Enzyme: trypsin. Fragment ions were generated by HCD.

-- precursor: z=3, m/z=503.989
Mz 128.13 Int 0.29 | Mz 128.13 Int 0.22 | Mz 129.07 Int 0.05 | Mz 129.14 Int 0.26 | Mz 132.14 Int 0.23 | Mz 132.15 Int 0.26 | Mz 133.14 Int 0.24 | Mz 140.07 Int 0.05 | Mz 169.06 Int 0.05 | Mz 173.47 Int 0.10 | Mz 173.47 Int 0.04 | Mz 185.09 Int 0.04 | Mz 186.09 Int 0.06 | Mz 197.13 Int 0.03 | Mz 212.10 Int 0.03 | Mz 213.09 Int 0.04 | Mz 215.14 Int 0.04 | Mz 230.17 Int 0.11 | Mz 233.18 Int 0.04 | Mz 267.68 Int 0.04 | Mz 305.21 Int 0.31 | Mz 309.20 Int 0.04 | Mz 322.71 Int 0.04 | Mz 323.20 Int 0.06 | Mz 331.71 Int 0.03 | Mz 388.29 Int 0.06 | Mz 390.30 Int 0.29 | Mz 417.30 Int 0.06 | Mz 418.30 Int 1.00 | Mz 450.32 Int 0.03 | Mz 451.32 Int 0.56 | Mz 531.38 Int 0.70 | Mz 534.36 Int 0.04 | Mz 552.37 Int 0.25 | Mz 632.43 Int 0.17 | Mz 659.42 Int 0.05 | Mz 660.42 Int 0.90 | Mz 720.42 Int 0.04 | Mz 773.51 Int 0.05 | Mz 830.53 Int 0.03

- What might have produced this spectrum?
  (itraq8)-LLELGQTK(itraq8)
Est. probability: 0.99
Not ruled out: -

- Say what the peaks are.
  418.30,b1+
660.42,b3+
531.38,b2+
451.32,y1+
305.21,whole tag
390.30,a1+
552.37,y2+
632.43,a3+
186.09,int GQ
773.51,b4+
267.68,y2-H2O++
720.42,y4-NH3+
534.36,y2-H2O+
331.71,y3-H2O++
830.53,b5+

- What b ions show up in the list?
  b1, b2, b3, b4 and b5.

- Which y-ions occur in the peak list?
  y1 and y2.

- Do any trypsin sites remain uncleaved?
  None.